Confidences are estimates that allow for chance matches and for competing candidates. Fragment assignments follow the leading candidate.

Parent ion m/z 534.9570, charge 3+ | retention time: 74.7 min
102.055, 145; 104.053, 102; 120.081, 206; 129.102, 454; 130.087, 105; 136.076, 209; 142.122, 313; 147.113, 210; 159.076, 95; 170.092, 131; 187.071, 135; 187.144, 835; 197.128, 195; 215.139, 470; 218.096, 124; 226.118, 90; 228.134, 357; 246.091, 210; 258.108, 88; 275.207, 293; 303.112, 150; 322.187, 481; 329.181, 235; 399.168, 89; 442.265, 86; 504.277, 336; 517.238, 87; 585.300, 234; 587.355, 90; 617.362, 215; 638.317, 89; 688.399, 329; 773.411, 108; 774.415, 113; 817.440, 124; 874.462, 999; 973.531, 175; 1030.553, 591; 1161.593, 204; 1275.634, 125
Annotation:
147.113: y1
275.207: y2
504.277: y4
617.362: y5
688.399: y6
817.440: y7
874.462: y8
973.531: y9
1030.553: y10
1161.593: y11
1275.634: y12
638.317: y12++
215.139: b2
442.265: b4
129.102: y1-H2O
130.087: y1-NH3
197.128: b2-H2O
187.144: a2
159.076: internal GE-CO
187.071: internal GE
218.096: internal NM-CO
228.134: internal LN
246.091: internal NM
258.108: internal GEA
303.112: internal NMG
329.181: internal TLN
102.055: Imm-E
104.053: Imm-M
Peptide: ITLNMGVGEAINDKK, probability 0.99
Mods: none; Chemical formula: C68H119N19O23S; Share of listed intensity explained: 78%; Cleavages seen: 12 of 14; Protein: Large ribosomal subunit protein uL5 (rplE, Q9KNZ6); Precursor neutral mass: 1601.849 Da; Order not shown by the fragments: I1-T2, N12-D13

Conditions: Sample origin: Vibrio cholerae O1 biovar El Tor str. N16961. The sample: material: cell lysate immunoprecipitate; genotype: wild type with empty vector control; treatment: anti-FLAG pull-down; medium: LB; time: mid-log phase. The digesting enzyme was trypsin. Spectra from Q Exactive Plus, fragmentation method HCD.